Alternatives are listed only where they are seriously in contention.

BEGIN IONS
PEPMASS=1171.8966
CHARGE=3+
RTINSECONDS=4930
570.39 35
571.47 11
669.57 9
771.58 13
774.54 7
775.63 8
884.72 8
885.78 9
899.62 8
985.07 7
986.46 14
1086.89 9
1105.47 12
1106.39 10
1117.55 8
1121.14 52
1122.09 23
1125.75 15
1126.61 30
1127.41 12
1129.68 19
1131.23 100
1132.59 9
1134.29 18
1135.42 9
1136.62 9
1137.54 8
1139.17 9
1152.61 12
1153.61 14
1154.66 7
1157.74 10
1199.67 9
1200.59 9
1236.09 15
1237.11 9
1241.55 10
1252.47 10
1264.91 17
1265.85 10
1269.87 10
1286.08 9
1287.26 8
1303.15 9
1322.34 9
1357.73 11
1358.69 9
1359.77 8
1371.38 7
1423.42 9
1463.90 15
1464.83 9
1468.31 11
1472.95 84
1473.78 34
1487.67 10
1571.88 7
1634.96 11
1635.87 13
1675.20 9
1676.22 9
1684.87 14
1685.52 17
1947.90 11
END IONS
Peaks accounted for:
570.39: y5
669.57: y6 +V
884.72: y8 +SQ
1125.75: y10 +LQ
1357.73: y12 +TM
985.07: y18^2+
1264.91: y23^2+
1322.34: y24^2+ +D
986.46: b8
1129.68: b20^2+
1423.42: b25^2+
1472.95: b26^2+ +V
1634.96: b29^2+ +PNI
1252.47: b11-NH3
1463.90: b26-H2O^2+
1241.55: a11
571.47: y5 iso1
1358.69: y12 iso1
Putative peptide: PVQSWLC[Carbamidomethyl]DPDAM[Oxidation]EQGDTPLTMLQSQVPNIVK
Confidence: very likely
PTMs: carbamidomethylation on C7 and oxidation on M12; Elemental formula: C151H241N39O51S3; Precursor error: +1.5 ppm; Intensity explained: 32%; Bond coverage: 10 of 30; Protein: Cullin-associated NEDD8-dissociated protein 1 (Cand1, Q6ZQ38); Neutral mass: 3512.668 Da; Order not shown by the fragments: P1-C7, P9-E13, Q14-L19, L22-Q23, S24-Q25, P27-I29, V30-K31

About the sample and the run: Biological source: Mus musculus. Protease for the digest: trypsin. The mass spectrometer used was LTQ Orbitrap, with CID as the fragmentation method. MS2 resolution: low (0.5 m/z tolerance).